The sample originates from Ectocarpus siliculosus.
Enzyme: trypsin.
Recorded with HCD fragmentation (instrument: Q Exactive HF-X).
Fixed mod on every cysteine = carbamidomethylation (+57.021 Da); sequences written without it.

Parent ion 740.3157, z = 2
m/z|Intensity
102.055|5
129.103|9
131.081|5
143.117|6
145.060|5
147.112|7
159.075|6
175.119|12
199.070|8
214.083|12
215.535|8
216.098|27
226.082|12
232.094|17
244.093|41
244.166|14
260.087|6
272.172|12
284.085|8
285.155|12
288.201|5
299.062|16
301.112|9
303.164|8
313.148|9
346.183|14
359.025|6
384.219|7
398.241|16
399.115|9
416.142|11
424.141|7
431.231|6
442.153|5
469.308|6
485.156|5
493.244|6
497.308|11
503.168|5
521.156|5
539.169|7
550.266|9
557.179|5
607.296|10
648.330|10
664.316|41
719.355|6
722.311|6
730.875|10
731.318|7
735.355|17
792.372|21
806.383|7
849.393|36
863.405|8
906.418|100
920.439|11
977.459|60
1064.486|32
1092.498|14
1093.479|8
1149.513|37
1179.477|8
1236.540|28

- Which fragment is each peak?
  175.119 y1, 346.183 y4, 493.244 y5, 550.266 y6, 607.296 y7, 664.316 y8, 735.355 y9, 792.372 y10, 849.393 y11, 906.418 y12, 977.459 y13, 1064.486 y14, 1236.540 y16, 244.093 b2, 301.112 b3, 416.142 b4, 503.168 b5, 226.082 b2-H2O, 284.085 b3-NH3, 399.115 b4-NH3, 485.156 b5-H2O, 557.179 b6-NH3, 216.098 a2, 731.318 precursor-H2O++, 131.081 int SA-CO, 159.075 int SA, 260.087 int GDS, 102.055 immonium E

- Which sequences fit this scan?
  1. NEGDSAGGGAGGGFGGGR: near certain, 99%

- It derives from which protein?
  W2 domain-containing protein (Esi_0163_0043, D7FM33), residues 244 to 261.

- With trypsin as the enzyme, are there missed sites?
  No site was missed.

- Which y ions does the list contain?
  y1, y4, y5, y6, y7, y8, y9, y10, y11, y12, y13, y14 and y16.